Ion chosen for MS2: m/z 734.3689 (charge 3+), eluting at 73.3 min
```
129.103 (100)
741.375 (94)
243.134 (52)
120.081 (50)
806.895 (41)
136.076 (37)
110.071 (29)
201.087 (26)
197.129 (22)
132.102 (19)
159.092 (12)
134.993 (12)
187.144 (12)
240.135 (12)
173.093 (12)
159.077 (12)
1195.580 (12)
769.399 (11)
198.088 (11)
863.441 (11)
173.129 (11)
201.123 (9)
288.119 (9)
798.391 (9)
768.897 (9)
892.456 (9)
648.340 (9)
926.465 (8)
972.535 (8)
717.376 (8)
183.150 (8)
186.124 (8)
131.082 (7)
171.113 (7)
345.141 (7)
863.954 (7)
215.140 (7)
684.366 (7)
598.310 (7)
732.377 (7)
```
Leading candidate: GTKPVAHIDQFTADMLGSAEL - 90%
Chemical formula: C96H153N25O32S | Monoisotopic mass: 2200.0834 Da | Precursor mass error: +0.7 ppm | Intensity explained: 56% | Cleavages seen: 6 of 20 | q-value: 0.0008 | From protein: T-complex protein 1 subunit delta (CCT4, P50991) | Position in protein: 341-361 | Protein's organism: Homo sapiens | Neutral mass: 2200.085 Da
Labelled peaks: {"110.071": "Imm-H", "120.081": "Imm-F", "131.082": "a2", "132.102": "y1", "159.077": "b2", "171.113": "internal-VA", "173.093": "internal-TA", "197.129": "internal-PV", "201.087": "internal-AE", "243.134": "y2-H2O", "288.119": "internal-TAD", "345.141": "internal-GSAE", "648.340": "b12^2", "741.375": "b14^2", "806.895": "b15^2", "863.441": "b16^2", "926.465": "b18-H2O^2"}

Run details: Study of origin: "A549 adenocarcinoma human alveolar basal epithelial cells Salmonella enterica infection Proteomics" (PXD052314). Species listed for the study: Escherichia coli and Homo sapiens. Recorded for this sample: strain: A549; material: cells. Measurement was carried out with no protease digestion. MS2 spectra: HCD, acquired on Orbitrap Exploris 480.